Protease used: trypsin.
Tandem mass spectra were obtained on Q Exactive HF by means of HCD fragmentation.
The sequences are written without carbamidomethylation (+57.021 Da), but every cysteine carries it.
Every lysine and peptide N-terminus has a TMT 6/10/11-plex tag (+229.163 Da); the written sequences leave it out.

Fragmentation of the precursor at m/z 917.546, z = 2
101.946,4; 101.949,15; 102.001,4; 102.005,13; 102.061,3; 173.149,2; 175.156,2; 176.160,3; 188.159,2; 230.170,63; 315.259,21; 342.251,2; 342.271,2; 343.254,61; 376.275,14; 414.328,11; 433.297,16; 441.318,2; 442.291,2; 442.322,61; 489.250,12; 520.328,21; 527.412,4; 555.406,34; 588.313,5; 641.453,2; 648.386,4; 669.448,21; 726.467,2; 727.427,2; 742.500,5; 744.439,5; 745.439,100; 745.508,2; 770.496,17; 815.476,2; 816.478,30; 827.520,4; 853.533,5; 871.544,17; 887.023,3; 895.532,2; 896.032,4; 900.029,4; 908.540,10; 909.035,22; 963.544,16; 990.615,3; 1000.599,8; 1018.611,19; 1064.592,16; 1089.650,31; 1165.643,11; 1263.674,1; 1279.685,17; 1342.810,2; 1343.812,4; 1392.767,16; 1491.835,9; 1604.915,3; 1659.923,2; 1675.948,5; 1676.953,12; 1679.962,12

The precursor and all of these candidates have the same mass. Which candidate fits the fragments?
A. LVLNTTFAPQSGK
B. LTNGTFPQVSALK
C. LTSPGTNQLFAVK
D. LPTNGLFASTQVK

Candidate A, LVLNTTFAPQSGK. b and y ions matched: 20 for A, 3 for B, 3 for C and 3 for D.

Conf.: secure, 99%
Fragment matches: 376.275: y1; 433.297: y2; 520.328: y3; 648.386: y4; 745.439: y5; 816.478: y6; 963.544: y7; 1064.592: y8; 1165.643: y9; 1279.685: y10; 1392.767: y11; 1491.835: y12; 343.254: b1; 442.322: b2; 555.406: b3; 669.448: b4; 770.496: b5; 871.544: b6; 1018.611: b7; 1089.650: b8; 727.427: y5-18; 853.533: b6-18; 1000.599: b7-18; 315.259: a1; 414.328: a2; 527.412: a3; 641.453: a4; 742.500: a5; 990.615: a7; 908.540: parent-18^2; 909.035: parent-17^2; 230.170: intact tag